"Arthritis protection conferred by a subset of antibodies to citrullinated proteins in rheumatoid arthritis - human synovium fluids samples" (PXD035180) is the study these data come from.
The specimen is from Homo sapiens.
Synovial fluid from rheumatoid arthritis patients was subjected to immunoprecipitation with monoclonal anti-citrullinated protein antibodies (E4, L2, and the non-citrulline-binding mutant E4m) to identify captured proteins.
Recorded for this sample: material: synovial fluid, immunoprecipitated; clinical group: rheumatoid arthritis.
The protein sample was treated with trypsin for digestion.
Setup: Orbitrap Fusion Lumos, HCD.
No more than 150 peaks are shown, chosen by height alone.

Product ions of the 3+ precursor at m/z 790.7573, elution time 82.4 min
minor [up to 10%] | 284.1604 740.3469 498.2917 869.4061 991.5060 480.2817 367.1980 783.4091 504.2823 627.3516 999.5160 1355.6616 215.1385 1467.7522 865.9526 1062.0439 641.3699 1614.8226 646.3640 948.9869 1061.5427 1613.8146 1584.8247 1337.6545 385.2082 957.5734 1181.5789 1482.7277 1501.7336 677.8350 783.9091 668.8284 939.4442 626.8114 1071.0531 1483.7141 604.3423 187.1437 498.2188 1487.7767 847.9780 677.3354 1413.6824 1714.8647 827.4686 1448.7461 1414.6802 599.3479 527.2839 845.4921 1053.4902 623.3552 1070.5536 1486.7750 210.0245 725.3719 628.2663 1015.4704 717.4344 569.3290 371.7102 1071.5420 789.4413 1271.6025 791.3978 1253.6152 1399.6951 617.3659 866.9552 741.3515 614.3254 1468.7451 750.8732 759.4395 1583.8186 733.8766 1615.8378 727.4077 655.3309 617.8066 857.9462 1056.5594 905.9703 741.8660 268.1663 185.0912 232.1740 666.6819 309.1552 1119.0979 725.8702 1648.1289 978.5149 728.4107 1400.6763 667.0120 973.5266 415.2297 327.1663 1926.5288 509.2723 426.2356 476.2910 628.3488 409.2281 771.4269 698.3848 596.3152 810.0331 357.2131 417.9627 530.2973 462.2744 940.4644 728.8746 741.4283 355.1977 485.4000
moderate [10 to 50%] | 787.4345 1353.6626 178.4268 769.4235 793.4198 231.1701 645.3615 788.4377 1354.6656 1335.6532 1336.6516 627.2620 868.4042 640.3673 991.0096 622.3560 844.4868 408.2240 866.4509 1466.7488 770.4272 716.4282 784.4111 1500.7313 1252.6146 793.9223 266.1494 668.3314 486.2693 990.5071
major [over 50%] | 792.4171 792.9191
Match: AAPSVTLFPPSSEELQANKATLV [high]
Modifications: none
Elemental formula: C106H172N26O35
Bonds covered: 10 of 22
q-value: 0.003
Observed mass: 2369.250 Da
Order taken from the database: A1-S4, P10-E14, A17-T21, L22-V23
Assigned peaks: y2 231.17 | y7 716.43 | y8 844.49 | y9 957.57 | y14 1486.78 | y15 1583.82 | y15^2 792.42 | y16^2 865.95 | b4 327.17 | b5 426.24 | b6 527.28 | b7 640.37 | b8 787.43 | b14 1413.68 | b21^2 1070.55 | y8-NH3 827.47 | y15-H2O^2 783.41 | b4-H2O 309.16 | b5-H2O 408.22 | b6-H2O 509.27 | b7-H2O 622.36 | b8-H2O 769.42 | b21-H2O^2 1061.54 | a8 759.44 | int(PSV-H2O) 266.15 | int(PSV) 284.16 | int(APSV) 355.20 | int(PSVT) 385.21 | int(NKAT) 415.23 | int(PPSSE) 498.22 | int(PSVTL) 498.29 | int(PPSSEE) 627.26 | int(PSVTLF) 645.36 | y2 13C 232.17 | b5-H2O 13C 409.23 | b7-H2O 13C 623.36 | int(PPSSEE) 13C 628.27 | b7 13C 641.37 | int(PSVTLF) 13C 646.36 | y7 13C 717.43 | b8-H2O 13C 770.43 | b8-H2O 13C2 771.43 | y15-H2O^2 13C 783.91 | y15-H2O^2 13C2 784.41 | b8 13C 788.44 | b8 13C2 789.44 | y15^2 13C 792.92 | y15^2 13C2 793.42 | y15^2 13C3 793.92 | y8 13C 845.49 | y16^2 13C 866.45 | y16^2 13C2 866.96 | b21-H2O^2 13C 1062.04 | b21^2 13C 1071.05 | b14 13C 1414.68 | y14 13C 1487.78 | y15 13C 1584.82